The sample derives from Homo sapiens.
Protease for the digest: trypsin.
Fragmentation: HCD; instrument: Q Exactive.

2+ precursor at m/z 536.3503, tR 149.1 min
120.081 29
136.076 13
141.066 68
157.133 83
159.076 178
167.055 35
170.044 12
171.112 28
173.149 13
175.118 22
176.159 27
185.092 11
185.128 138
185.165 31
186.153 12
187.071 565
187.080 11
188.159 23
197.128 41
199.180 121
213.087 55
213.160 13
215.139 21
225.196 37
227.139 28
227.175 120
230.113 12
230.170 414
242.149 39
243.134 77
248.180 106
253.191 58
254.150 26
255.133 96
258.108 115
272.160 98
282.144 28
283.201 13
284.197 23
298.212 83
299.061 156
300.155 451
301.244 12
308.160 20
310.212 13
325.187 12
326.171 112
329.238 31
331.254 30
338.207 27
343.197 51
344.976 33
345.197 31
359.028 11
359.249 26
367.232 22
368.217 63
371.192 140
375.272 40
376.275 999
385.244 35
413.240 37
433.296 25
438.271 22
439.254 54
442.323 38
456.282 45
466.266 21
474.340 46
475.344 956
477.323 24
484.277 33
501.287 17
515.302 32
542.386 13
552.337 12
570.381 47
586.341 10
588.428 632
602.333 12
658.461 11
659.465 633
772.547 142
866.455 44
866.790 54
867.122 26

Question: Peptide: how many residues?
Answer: Residues: 8.

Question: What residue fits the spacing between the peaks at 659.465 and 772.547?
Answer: The observed gap, 113.082, agrees with the residue mass of leucine or isoleucine (L/I), 113.084.

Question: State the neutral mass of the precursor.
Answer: 1070.686 Da. Working: subtract the proton mass 1.00728 from the m/z, then multiply by 2.

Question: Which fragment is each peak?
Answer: 376.275 y1 | 475.344 y2 | 659.465 y4 | 588.428 y3 | 187.071 b2 | 300.155 b3 | 230.170 tag ion | 159.076 a2 | 772.547 y5 | 185.128 internal LA | 199.180 internal LL-CO | 227.175 internal LL | 272.160 a3 | 157.133 internal LA-CO | 298.212 internal LLA | 243.134 internal EL | 456.282 a5 | 413.240 b4 | 385.244 a4 | 484.277 b5 | 185.165 internal LV-CO | 282.144 b3-H2O | 359.249 y1-NH3 | 284.197 internal ALV | 466.266 b5-H2O | 215.139 internal EL-CO | 213.160 internal LV

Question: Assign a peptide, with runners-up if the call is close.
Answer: GELLALVK[+229.1629] 0.99

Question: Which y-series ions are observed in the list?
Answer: y1, y2, y3, y4 and y5.

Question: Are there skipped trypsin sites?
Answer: There are none.

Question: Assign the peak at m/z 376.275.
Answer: m/z 376.275 is labelled y1, which refers to the last residue (K), charge 1+.